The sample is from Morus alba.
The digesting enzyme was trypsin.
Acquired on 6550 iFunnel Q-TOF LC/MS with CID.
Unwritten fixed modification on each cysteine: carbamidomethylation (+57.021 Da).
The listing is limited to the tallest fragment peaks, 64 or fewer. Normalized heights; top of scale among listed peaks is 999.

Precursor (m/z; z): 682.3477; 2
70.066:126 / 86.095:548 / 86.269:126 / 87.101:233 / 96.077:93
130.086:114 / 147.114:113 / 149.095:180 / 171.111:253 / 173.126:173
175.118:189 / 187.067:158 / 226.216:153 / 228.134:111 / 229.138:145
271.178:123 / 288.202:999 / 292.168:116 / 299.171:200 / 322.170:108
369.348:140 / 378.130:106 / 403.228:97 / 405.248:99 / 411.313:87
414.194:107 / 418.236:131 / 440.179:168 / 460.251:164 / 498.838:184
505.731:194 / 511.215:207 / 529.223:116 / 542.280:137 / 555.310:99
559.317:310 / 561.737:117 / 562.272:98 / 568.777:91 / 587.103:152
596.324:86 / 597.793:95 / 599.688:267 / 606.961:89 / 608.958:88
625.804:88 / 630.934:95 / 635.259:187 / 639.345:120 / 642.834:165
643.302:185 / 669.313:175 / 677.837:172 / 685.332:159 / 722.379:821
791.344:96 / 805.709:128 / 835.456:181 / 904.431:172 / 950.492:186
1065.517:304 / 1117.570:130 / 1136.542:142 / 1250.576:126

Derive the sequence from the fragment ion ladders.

At charge 2+, a precursor m/z of 682.3477 gives a neutral mass of 1362.681 Da.

The y ions, taken from the C-terminus, build up from water plus a proton (19.018):
y1 175.118: +156.100 = R
y2 288.202: +113.084 = L/I
y3 403.228: +115.026 = D
y4 460.251: +57.023 = G
y5 559.317: +99.066 = V
y6 722.379: +163.062 = Y
y7 835.456: +113.077 = L/I
y8 950.492: +115.036 = D
y9 1065.517: +115.025 = D
y10 1136.542: +71.025 = A
From: last y ion; to: whole peptide (MH+); difference: 227.15 = a gap that may be A + R, or K + V, or L/I + N, or Q + V (this step gives no order)

b series (read from the N-terminus; start 1.007, a proton):
b2 171.111: +170.104 = a gap that may be A + V, or G + L/I (this step gives no order)
b3 228.134: +57.023 = G
b4 299.171: +71.037 = A
b5 414.194: +115.023 = D
b6 529.223: +115.029 = D
b 904.431: +375.208 = a stretch that the mass alone does not identify

Combined: <170.104>GADDLYVGDLR. These steps give only the mass of each gap. L = Leu or Ile.

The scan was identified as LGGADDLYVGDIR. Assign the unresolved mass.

The gap of 170.104 is LG, calculated 170.106.
Its calculated mass is 1362.678 Da, and the precursor gives 1362.681.

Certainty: near certain, 99%
Identified fragments: L/I immonium 86.095; b2 171.111; y1 175.118; b3 228.134; y2-NH3 271.178; y2 288.202; b4 299.171; y3 403.228; b5 414.194; y7^2 418.236; y4 460.251; b6-H2O 511.215; b6 529.223; y5 559.317; y10^2 568.777; y12^2 625.804; y6 722.379; y7 835.456; b9 904.431; y8 950.492; y9 1065.517; y10 1136.542